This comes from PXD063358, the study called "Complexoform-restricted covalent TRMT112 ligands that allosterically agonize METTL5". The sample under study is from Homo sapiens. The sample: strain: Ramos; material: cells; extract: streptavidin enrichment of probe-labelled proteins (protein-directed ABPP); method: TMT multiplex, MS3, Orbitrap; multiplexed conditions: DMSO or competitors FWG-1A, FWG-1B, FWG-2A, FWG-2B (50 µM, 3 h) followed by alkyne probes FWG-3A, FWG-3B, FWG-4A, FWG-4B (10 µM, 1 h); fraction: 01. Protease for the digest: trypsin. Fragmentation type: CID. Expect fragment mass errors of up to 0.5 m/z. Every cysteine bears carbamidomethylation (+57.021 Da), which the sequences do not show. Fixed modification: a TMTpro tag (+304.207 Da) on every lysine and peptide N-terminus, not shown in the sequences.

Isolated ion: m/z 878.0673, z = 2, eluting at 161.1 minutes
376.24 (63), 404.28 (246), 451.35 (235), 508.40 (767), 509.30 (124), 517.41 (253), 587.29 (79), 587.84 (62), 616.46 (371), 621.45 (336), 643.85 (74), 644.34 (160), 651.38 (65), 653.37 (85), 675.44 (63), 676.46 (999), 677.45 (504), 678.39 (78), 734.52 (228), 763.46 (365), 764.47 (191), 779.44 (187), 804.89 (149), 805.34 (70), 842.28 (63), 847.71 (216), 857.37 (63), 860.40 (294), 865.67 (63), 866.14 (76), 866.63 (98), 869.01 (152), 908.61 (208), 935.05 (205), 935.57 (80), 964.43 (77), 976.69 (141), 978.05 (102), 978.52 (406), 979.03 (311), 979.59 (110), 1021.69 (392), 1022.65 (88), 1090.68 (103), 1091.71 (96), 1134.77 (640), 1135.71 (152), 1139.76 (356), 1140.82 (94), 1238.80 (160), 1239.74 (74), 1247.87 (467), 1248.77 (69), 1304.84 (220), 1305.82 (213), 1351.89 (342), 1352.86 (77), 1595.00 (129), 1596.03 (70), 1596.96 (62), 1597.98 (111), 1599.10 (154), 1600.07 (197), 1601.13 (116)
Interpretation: VLVYELLLGK (confident, 99%)
Chemical formula: C72[13C]14H145N13[15N]4O20; Share of listed intensity explained: 61%; Cleavages seen: 9 of 9; Protein match: 28S rRNA (cytosine-C(5))-methyltransferase (NSUN5, Q96P11); Position in protein: 73-82; Species: Homo sapiens
Marked peaks: 376.24 [a1], 404.28 [b1], 451.35 [y1], 508.40 [y2], 509.30 [y2 M+1], 517.41 [b2], 616.46 [b3], 621.45 [y3], 676.46 [y9++], 734.52 [y4], 779.44 [b4], 847.71 [y5], 869.01 [parent-H2O++], 908.61 [b5], 976.69 [y6], 1021.69 [b6], 1022.65 [b6 M+1], 1134.77 [b7], 1135.71 [b7 M+1], 1139.76 [y7], 1140.82 [y7 M+1], 1238.80 [y8], 1239.74 [y8 M+1], 1247.87 [b8], 1248.77 [b8 M+1], 1304.84 [b9], 1305.82 [b9 M+1], 1351.89 [y9], 1352.86 [y9 M+1]